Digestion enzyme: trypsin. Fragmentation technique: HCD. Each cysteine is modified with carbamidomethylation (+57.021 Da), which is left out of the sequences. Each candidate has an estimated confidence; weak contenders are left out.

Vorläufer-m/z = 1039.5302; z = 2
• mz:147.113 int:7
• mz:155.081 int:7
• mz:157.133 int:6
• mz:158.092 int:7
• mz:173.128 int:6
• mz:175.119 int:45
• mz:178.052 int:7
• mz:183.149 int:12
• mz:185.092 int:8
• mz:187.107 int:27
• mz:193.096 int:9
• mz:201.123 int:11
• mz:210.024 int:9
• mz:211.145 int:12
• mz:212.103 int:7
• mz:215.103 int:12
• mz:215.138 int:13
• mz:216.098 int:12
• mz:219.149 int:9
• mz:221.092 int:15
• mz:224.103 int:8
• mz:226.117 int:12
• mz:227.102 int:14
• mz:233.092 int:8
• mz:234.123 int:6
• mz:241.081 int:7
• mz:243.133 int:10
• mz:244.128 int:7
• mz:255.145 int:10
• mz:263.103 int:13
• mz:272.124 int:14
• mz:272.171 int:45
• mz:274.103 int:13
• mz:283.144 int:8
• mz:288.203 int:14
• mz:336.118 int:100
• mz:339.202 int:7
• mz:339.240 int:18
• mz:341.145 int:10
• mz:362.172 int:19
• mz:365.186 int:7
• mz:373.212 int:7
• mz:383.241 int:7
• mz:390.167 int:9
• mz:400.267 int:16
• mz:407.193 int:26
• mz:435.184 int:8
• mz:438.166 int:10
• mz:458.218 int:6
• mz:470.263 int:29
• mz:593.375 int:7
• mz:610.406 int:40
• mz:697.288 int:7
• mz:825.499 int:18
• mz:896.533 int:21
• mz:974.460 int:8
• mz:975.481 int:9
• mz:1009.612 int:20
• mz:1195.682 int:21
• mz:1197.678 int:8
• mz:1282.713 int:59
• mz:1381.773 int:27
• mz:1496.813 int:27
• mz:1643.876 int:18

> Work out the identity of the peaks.
y1+ 175.119 | y2+ 272.171 | y3+ 400.267 | y5+ 610.406 | y7+ 825.499 | y8+ 896.533 | y9+ 1009.612 | y11+ 1195.682 | y12+ 1282.713 | y13+ 1381.773 | y14+ 1496.813 | y15+ 1643.876 | b2+ 221.092 | b3+ 336.118 | b4+ 435.184 | b6+ 697.288 | y1-NH3+ 158.092 | y2-NH3+ 255.145 | y3-NH3+ 383.241 | y5-NH3+ 593.375 | a2+ 193.096 | a4+ 407.193 | int PI-CO 183.149 | int VS 187.107 | int PI 211.145 | int DV 215.103 | int EL-CO 215.138 | int SQ 216.098 | int QP 226.117 | int EL 243.133 | int VSG 244.128 | int FD 263.103 | int GDV 272.124 | int SGE 274.103 | int QPI 339.202 | int PIK 339.240 | int DVF 362.172

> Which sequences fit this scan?
YGDVFDVSGELASQPIKPR (prob. 99%)

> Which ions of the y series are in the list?
y1, y2, y3, y5, y7, y8, y9, y11, y12, y13, y14 and y15.

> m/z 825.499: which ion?
At m/z 825.499 the ion is y7+, which denotes the last 7 residues (SQPIKPR), charge 1+.

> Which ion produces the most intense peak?
The identity of the m/z 336.118 peak is b3+: the first 3 residues (YGD), charge 1+.

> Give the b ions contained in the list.
b2, b3, b4 and b6.